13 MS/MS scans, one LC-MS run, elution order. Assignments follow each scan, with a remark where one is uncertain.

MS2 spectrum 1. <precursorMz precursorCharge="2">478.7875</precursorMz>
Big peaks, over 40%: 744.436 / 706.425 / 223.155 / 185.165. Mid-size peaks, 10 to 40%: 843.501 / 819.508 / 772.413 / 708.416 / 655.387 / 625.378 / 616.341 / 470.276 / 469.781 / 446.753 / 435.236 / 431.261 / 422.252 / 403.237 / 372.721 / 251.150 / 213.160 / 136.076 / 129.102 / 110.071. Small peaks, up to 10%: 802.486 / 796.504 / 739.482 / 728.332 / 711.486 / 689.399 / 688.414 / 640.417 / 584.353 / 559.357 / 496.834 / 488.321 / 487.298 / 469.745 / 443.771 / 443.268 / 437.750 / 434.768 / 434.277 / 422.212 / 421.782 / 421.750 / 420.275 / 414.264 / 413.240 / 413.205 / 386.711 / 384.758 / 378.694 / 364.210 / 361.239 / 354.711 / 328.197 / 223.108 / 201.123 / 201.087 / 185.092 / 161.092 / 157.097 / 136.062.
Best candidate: HLFALRSL 0.80; or HIFKKNGL 0.10
Another sequence also explains some of the peaks.
Precursor neutral mass: 955.560 Da
Peaks accounted for (best match): 110.071 immonium H; 201.123 y(2)-H2O; 223.155 a(2); 251.150 b(2); 413.240 b(7)²⁺; 469.781 precursor-H2O²⁺; 470.276 precursor-NH3²⁺; 488.321 y(4); 559.357 y(5); 688.414 y(6)-H2O; 689.399 y(6)-NH3; 706.425 y(6); 802.486 y(7)-NH3; 819.508 y(7)

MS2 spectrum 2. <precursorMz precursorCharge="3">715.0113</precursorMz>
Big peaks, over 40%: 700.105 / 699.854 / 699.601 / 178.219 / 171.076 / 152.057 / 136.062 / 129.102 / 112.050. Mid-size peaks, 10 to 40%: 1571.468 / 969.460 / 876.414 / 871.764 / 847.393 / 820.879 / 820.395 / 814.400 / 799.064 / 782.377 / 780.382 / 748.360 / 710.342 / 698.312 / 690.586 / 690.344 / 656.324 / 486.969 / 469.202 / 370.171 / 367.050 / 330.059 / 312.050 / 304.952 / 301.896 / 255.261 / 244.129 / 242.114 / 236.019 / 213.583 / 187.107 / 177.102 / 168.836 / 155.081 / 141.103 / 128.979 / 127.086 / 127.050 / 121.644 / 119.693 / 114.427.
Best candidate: not identified
Precursor neutral mass: 2142.012 Da

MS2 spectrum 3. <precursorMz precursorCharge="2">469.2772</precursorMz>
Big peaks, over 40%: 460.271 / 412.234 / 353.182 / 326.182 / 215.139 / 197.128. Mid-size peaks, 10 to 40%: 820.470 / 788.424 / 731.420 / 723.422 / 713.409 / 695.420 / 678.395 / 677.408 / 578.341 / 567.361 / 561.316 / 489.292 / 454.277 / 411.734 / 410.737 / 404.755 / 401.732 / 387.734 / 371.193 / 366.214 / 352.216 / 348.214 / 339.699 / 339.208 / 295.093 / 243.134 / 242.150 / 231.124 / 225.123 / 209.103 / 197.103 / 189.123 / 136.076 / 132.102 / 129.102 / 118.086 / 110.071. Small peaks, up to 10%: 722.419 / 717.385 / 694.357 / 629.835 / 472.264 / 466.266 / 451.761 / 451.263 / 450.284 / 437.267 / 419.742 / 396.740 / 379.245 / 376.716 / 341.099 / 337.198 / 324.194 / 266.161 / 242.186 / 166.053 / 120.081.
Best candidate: ELQIKHAV 0.98
Monoisotopic mass: 936.5393 Da
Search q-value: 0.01
Precursor neutral mass: 936.540 Da
Peaks accounted for: 110.071 immonium H; 118.086 y(1); 189.123 y(2); 209.103 HA internal; 215.139 a(2); 225.123 b(2)-H2O; 242.150 LQ internal; 242.186 IK internal; 243.134 b(2); 266.161 KH internal; 326.182 y(3); 337.198 KHA internal; 339.699 y(6)-NH3²⁺; 348.214 y(6)²⁺; 353.182 b(3)-H2O; 366.214 b(6)-H2O²⁺; 371.193 b(3); 379.245 IKH internal; 401.732 b(7)-H2O²⁺; 404.755 y(7)²⁺; 410.737 b(7)²⁺; 450.284 IKHA internal; 454.277 y(4); 460.271 precursor-H2O²⁺; 466.266 b(4)-H2O; 567.361 y(5); 678.395 y(6)-NH3; 695.420 y(6); 731.420 b(6)-H2O; 820.470 b(7)

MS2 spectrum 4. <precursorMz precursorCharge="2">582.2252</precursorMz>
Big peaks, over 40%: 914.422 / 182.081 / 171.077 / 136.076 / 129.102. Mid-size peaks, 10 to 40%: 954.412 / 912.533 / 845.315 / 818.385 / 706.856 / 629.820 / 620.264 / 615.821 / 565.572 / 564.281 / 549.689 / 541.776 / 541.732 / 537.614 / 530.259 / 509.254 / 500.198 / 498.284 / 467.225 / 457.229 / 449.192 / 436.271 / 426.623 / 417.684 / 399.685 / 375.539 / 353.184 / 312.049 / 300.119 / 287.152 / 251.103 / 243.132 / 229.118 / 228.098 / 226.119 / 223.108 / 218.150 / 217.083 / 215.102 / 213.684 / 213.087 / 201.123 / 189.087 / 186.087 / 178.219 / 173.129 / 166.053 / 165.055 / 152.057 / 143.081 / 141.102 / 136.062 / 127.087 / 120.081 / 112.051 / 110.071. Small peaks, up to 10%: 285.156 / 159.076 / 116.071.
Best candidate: no reliable match
Precursor neutral mass: 1162.436 Da

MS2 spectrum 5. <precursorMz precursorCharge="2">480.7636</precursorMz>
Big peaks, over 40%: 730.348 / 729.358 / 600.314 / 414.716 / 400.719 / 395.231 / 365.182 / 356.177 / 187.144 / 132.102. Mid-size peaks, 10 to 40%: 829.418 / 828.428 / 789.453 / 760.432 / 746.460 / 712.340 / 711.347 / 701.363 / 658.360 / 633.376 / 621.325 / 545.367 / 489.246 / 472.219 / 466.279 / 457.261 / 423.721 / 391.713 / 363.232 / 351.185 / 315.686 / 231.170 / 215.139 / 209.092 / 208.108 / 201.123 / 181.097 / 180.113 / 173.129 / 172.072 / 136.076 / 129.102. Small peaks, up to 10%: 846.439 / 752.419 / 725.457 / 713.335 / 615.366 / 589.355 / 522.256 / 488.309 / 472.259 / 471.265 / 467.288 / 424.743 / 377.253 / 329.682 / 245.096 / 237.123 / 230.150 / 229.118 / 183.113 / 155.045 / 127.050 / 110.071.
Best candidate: GNPM[+15.9949]VKSVL 0.70
Precursor neutral mass: 959.513 Da
Peaks accounted for: 132.102 y(1); 155.045 b(2)-NH3; 172.072 b(2); 215.139 y(4)-NH3²⁺; 231.170 y(2); 363.232 y(7)-CH4SO²⁺; 395.231 y(7)²⁺; 472.259 PM[+15.9949]VK internal; 545.367 y(5); 658.360 PM[+15.9949]VKSV internal; 712.340 b(7)-H2O; 713.335 b(7)-NH3; 725.457 y(7)-CH4SO; 730.348 b(7); 789.453 y(7); 829.418 b(8)

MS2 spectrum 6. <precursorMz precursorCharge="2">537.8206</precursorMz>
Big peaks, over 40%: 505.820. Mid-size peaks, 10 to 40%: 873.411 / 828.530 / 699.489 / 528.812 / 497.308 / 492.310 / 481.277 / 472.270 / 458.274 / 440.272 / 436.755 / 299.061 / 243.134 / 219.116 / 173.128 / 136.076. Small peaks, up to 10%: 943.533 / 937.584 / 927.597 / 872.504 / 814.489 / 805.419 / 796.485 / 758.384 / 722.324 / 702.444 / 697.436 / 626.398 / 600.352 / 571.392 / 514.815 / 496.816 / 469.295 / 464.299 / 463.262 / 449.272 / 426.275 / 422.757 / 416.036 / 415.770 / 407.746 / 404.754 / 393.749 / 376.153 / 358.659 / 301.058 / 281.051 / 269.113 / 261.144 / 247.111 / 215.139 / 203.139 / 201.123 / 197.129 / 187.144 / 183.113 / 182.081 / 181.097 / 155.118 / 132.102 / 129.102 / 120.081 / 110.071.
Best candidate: M[+15.9949]VEKRVLAL 0.95
Monoisotopic mass: 1073.6267 Da
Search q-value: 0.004
Precursor neutral mass: 1073.627 Da
Peaks accounted for: 132.102 y(1); 183.113 b(2)-CH4SO; 203.139 y(2); 219.116 a(2); 247.111 b(2); 376.153 b(3); 436.755 b(7)²⁺; 464.299 y(8)²⁺; 472.270 b(8)²⁺; 505.820 precursor-CH4SO²⁺; 528.812 precursor-H2O²⁺; 571.392 y(5); 699.489 y(6); 828.530 y(7); 872.504 b(7); 927.597 y(8); 943.533 b(8)

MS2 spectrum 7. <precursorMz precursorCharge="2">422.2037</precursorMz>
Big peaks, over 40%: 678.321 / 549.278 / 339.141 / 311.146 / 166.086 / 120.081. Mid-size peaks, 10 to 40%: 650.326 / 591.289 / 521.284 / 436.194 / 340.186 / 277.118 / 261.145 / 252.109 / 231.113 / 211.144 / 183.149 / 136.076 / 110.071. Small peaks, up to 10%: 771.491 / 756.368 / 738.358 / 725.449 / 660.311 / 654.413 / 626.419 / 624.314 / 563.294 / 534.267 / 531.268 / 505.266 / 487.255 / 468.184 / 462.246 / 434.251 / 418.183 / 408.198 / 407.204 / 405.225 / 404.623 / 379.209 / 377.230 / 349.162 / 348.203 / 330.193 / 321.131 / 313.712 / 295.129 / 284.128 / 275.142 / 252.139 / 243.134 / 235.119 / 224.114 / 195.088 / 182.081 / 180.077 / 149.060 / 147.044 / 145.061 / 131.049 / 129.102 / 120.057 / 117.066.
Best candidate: SGGHPLEF 0.90
Monoisotopic mass: 842.3923 Da
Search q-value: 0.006
Precursor neutral mass: 842.393 Da
Peaks accounted for: 110.071 immonium H; 117.066 a(2); 120.081 immonium F; 145.061 b(2); 166.086 y(1); 183.149 PL-CO internal; 195.088 GH internal; 211.144 PL internal; 235.119 HP internal; 243.134 LE internal; 252.109 GGH internal; 275.142 b(6)²⁺; 277.118 y(2)-H2O; 295.129 y(2); 311.146 a(4); 321.131 b(4)-H2O; 339.141 b(4); 340.186 PLE internal; 348.203 HPL internal; 349.162 GGHP internal; 405.225 GHPL internal; 408.198 a(5); 418.183 b(5)-H2O; 436.194 b(5); 487.255 y(4)-H2O; 505.266 y(4); 521.284 a(6); 531.268 b(6)-H2O; 549.278 b(6); 624.314 y(5)-H2O; 650.326 a(7); 660.311 b(7)-H2O; 678.321 b(7); 738.358 y(7)-H2O; 756.368 y(7)

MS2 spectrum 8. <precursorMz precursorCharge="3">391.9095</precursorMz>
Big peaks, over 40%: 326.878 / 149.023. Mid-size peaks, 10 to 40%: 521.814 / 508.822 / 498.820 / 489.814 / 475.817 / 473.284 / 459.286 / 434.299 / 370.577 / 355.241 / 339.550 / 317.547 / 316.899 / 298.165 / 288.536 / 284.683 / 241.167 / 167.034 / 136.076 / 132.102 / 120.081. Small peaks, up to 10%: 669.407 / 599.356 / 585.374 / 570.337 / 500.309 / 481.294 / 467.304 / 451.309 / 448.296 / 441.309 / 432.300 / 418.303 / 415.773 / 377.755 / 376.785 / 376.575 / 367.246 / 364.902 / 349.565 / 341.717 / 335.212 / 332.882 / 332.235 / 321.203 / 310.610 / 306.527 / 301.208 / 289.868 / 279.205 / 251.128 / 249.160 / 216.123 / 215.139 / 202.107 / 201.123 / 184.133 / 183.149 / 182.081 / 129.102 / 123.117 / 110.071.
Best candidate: KDRLRILM[+15.9949]L 0.45
Precursor neutral mass: 1172.707 Da
Peaks accounted for: 132.102 y(1); 215.139 y(2)-CH4SO; 335.212 b(5)²⁺; 370.577 precursor-CH4SO³⁺; 441.309 y(4)-CH4SO; 448.296 b(7)²⁺; 521.814 b(8)²⁺

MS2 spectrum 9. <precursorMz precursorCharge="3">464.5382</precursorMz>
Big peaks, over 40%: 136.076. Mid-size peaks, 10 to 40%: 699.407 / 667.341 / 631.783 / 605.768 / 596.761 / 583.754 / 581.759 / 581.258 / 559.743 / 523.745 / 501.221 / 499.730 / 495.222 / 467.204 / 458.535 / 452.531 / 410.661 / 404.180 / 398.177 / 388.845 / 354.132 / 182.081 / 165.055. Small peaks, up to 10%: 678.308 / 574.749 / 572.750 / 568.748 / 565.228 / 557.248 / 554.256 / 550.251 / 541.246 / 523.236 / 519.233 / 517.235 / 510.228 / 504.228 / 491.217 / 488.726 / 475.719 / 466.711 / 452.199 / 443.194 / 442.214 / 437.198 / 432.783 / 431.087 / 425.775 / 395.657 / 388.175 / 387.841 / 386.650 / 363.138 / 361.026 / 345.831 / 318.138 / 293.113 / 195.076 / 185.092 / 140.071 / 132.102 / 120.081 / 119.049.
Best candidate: unknown
Precursor neutral mass: 1390.593 Da

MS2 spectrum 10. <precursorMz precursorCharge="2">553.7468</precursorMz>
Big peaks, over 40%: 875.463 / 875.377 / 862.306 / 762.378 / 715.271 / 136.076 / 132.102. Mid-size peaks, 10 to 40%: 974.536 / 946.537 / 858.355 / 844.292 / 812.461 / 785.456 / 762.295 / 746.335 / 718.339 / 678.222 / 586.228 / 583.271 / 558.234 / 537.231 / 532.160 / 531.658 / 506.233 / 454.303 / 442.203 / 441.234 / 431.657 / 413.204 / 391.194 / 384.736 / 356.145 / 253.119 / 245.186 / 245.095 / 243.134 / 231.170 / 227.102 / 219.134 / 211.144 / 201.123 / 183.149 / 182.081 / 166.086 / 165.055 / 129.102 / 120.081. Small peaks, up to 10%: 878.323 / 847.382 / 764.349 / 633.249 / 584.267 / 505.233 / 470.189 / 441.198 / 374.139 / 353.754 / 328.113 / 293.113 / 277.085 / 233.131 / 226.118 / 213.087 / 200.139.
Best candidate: unknown
Precursor neutral mass: 1105.479 Da

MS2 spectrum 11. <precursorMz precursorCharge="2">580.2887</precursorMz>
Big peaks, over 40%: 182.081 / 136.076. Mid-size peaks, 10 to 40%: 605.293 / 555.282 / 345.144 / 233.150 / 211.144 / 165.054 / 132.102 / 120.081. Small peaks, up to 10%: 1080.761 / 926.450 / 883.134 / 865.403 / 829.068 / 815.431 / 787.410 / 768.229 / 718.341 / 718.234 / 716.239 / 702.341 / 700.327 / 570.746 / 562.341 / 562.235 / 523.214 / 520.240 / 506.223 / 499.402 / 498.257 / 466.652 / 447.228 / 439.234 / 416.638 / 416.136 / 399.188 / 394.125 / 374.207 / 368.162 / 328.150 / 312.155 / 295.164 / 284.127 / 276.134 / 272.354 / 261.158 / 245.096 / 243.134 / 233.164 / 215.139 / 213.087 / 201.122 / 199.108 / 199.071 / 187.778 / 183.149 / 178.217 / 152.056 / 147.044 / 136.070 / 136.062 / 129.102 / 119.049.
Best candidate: PTEAVGYFLY 0.99
Monoisotopic mass: 1158.5597 Da
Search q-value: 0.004
Precursor neutral mass: 1158.563 Da
Peaks accounted for: 120.081 immonium F; 136.076 immonium Y; 182.081 y(1); 199.108 b(2); 233.164 FL-CO internal; 261.158 FL internal; 295.164 y(2); 328.150 b(3); 368.162 GYF internal; 399.188 b(4); 498.257 b(5); 555.282 b(6); 605.293 y(4); 700.327 b(7)-H2O; 718.341 b(7); 865.403 b(8)

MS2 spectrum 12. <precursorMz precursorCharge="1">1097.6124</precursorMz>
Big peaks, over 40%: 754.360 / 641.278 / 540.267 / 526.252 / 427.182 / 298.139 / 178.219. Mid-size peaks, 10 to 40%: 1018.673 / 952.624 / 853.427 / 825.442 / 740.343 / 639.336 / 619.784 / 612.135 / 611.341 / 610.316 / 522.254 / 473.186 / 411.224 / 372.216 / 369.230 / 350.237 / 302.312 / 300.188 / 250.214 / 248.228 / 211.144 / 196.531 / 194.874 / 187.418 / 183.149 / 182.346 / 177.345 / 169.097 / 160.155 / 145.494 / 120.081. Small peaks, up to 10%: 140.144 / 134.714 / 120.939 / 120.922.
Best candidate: LPAEEVDVLL 0.95
Monoisotopic mass: 1096.6016 Da
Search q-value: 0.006
Precursor neutral mass: 1096.605 Da
Peaks accounted for: 183.149 a(2); 211.144 b(2); 298.139 PAE internal; 411.224 b(4); 427.182 PAEE internal; 473.186 EEVD internal; 522.254 b(5)-H2O; 526.252 PAEEV internal; 540.267 b(5); 611.341 a(6); 639.336 b(6); 641.278 PAEEVD internal; 754.360 b(7); 853.427 b(8)

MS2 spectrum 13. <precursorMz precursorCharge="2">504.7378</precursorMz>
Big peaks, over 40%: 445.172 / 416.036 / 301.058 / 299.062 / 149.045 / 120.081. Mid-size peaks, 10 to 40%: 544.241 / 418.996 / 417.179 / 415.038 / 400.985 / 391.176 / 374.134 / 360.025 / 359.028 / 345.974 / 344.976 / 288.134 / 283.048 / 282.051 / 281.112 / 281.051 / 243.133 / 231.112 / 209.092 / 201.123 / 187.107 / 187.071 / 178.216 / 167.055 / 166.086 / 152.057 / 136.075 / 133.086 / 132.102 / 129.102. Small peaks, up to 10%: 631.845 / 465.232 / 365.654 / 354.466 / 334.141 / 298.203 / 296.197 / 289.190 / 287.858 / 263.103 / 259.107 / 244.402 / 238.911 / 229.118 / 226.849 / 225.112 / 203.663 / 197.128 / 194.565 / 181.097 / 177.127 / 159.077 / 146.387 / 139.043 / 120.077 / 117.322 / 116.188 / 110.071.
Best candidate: unidentified
Precursor neutral mass: 1007.461 Da

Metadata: Sample origin: Homo sapiens. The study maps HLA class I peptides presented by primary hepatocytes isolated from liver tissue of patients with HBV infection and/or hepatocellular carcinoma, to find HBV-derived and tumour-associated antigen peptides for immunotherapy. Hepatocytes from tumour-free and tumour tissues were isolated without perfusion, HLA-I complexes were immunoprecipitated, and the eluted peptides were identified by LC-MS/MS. Sample conditions: extract: HLA-I bound peptides (immunoprecipitation). Enzyme: none (no digestion step). Mass spectrometer Orbitrap Fusion Lumos, fragmentation HCD.